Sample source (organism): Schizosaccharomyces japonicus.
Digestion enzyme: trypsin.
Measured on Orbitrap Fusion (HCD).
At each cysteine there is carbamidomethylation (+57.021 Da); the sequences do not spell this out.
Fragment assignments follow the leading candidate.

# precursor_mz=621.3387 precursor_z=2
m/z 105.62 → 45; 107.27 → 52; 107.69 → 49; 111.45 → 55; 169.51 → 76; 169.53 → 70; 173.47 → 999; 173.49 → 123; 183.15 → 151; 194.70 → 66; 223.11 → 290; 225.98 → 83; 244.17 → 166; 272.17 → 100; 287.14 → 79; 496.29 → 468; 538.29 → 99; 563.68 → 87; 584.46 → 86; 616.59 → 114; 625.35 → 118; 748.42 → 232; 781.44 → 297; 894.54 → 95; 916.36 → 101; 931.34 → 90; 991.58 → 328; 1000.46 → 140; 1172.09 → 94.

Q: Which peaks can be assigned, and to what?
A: [(244.17, "y2"), (625.35, "y5"), (781.44, "y7"), (894.54, "y8"), (991.58, "y9"), (496.29, "y9 2+"), (223.11, "a2")]

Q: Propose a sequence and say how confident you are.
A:
  SYPLGVHMLPK (very strong, 99%)

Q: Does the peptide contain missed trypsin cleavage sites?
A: No missed sites.

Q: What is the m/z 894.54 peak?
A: The ion observed at m/z 894.54 is y8. It represents the last 8 residues (LGVHMLPK), charge 1+.

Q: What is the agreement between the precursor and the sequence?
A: A theoretical m/z of 621.3392 puts the error at -0.8 ppm.